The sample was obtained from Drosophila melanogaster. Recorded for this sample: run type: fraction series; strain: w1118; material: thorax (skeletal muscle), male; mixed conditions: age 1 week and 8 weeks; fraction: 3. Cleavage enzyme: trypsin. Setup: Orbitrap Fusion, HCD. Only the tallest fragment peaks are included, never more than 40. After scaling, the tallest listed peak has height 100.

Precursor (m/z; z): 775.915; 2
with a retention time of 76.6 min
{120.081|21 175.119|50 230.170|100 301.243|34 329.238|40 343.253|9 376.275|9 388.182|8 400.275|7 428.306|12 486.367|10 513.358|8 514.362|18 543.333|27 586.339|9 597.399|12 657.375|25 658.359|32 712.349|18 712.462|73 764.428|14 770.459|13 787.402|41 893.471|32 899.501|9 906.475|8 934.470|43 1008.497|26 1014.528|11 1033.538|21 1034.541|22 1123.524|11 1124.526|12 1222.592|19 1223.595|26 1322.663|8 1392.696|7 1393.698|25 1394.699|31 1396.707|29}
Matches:
#1 (tmt)-VVDDEFVLTER [almost certain, 99%]
Modifications: a TMT 6/10/11-plex tag on the N-terminus
Formula: C66[13C]4H112N15[15N]O23
Theoretical neutral mass: 1549.8191 Da
Intensity explained: 64%
Bond coverage: 8 of 10
Observed mass: 1549.815 Da
Fragment matches:
  175.119 y1
  764.428 y6
  893.471 y7
  1008.497 y8
  1123.524 y9
  1222.592 y10
  329.238 b1
  428.306 b2
  543.333 b3
  658.359 b4
  787.402 b5
  934.470 b6
  1033.538 b7
  388.182 y3-NH3
  301.243 a1
  906.475 a6
  120.081 F immonium
  230.170 cleaved tag
  1034.541 b7 13C
  1124.526 y9 13C
  1223.595 y10 13C